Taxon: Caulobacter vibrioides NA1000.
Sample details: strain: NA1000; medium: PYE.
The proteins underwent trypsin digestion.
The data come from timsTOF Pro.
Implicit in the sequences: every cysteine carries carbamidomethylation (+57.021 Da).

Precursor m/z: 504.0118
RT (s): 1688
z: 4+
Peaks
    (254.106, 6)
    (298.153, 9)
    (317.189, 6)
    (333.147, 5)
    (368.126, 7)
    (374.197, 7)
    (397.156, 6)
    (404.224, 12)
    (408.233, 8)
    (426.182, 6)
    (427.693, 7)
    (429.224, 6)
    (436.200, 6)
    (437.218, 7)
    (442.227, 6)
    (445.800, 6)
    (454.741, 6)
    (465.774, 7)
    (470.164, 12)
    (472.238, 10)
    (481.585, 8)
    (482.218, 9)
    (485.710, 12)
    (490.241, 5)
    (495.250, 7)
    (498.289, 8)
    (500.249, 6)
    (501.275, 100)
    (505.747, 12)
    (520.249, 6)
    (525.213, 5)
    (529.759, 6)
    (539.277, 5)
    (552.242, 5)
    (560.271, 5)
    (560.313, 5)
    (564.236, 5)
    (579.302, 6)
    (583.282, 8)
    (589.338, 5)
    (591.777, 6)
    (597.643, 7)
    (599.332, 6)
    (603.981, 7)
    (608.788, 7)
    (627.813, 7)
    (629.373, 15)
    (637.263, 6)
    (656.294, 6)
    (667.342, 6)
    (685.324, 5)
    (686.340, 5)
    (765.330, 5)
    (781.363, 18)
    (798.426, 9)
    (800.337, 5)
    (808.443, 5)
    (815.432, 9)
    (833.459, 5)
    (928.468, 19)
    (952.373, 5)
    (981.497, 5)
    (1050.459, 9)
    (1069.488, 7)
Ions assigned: 404.224 [y4+], 501.275 [y5+], 629.373 [y6+], 408.233 [y7++], 436.200 [b8++], 798.426 [y7-NH3+], 470.164 [b4-NH3+], 427.693 [b8-NH3++]
Possible peptides:
#1 WANDKGQADVLWKPGATR [90%]
PTMs: none
Calculated mass: 2012.0228 Da
Mass error: -2.3 ppm
Bond coverage: 5 of 17
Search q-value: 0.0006